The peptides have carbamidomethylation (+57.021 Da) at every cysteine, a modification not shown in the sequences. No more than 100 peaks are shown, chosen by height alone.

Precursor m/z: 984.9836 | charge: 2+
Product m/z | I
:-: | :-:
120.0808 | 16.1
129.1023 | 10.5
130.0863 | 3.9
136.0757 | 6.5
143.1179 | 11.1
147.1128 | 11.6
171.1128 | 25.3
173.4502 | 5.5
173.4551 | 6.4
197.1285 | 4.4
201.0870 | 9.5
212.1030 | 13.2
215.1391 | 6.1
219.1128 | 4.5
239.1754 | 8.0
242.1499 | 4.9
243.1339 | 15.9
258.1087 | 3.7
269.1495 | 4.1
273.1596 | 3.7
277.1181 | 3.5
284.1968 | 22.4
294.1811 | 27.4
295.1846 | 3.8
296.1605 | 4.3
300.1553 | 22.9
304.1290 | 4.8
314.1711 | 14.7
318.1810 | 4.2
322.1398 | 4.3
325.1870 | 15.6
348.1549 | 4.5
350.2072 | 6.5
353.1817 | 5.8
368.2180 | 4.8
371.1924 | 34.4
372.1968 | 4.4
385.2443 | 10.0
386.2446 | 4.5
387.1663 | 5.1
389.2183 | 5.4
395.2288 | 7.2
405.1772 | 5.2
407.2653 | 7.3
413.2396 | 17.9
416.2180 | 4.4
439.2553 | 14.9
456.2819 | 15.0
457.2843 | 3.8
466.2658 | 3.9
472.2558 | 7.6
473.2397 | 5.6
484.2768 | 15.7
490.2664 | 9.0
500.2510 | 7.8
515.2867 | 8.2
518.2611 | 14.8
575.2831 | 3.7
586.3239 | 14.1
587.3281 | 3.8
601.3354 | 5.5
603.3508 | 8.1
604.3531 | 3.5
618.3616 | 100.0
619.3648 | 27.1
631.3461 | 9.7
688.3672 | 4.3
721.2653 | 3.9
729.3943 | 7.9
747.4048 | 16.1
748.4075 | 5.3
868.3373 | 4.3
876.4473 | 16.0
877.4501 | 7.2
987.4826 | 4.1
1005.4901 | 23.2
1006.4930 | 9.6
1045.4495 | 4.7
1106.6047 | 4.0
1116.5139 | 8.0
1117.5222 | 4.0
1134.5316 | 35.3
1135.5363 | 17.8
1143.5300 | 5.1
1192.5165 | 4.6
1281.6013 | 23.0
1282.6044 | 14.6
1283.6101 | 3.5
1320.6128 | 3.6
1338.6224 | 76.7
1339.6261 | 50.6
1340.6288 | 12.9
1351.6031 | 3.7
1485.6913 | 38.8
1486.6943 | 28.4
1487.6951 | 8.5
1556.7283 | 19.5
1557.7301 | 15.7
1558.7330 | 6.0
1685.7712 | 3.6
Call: LGLEAFGFEEEEPNIFK - 0.99
Modifications: none
Molecular formula: C92H133N19O29
Calculated mass: 1967.9517 Da
Explained intensity: 83%
Bonds covered: 14 of 16
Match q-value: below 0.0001
Source protein: DNA repair protein RecN (recN, A0AA86AKC6)
Residues: 68-84
Organism: Sulfurospirillum multivorans
Annotated peaks: 147.11 (y_1) | 294.18 (y_2) | 407.27 (y_3) | 618.36 (y_5) | 747.40 (y_6) | 876.45 (y_7) | 1005.49 (y_8) | 1134.53 (y_9) | 1281.60 (y_10) | 1338.62 (y_11) | 1485.69 (y_12) | 1556.73 (y_13) | 1685.77 (y_14) | 171.11 (b_2) | 284.20 (b_3) | 413.24 (b_4) | 484.28 (b_5) | 631.35 (b_6) | 688.37 (b_7) | 1351.60 (b_12) | 129.10 (y_1-H2O) | 130.09 (y_1-NH3) | 601.34 (y_5-NH3) | 729.39 (y_6-H2O) | 987.48 (y_8-H2O) | 1116.51 (y_9-H2O) | 1320.61 (y_11-H2O) | 395.23 (b_4-H2O) | 466.27 (b_5-H2O) | 143.12 (a_2) | 385.24 (a_4) | 456.28 (a_5) | 603.35 (a_6) | 201.09 (internal-EA) | 212.10 (internal-PN) | 215.14 (internal-LE-CO) | 219.11 (internal-AF) | 243.13 (internal-LE) | 277.12 (internal-FE) | 296.16 (internal-LEA-H2O) | 300.16 (internal-GLE) | 314.17 (internal-LEA) | 325.19 (internal-PNI) | 348.15 (internal-EAF) | 371.19 (internal-GLEA) | 405.18 (internal-EAFG) | 472.26 (internal-PNIF) | 120.08 (F immonium) | 295.18 (y_2 M+1) | 372.20 (internal-GLEA M+1) | 386.24 (a_4 M+1) | 457.28 (a_5 M+1) | 604.35 (a_6 M+1) | 619.36 (y_5 M+1) | 748.41 (y_6 M+1) | 877.45 (y_7 M+1) | 1006.49 (y_8 M+1) | 1117.52 (y_9-H2O M+1) | 1135.54 (y_9 M+1) | 1282.60 (y_10 M+1) | 1283.61 (y_10 M+2) | 1339.63 (y_11 M+1) | 1340.63 (y_11 M+2) | 1486.69 (y_12 M+1) | 1487.70 (y_12 M+2) | 1557.73 (y_13 M+1) | 1558.73 (y_13 M+2)

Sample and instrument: The study's record names Sulfurospirillum multivorans and Sulfurospirillum cavolei NBRC 109482. The sample: material: cells; extract: crude extract, short SDS gel cleanup. The proteins underwent trypsin digestion. Tandem mass spectra were obtained on Orbitrap Fusion by means of HCD fragmentation.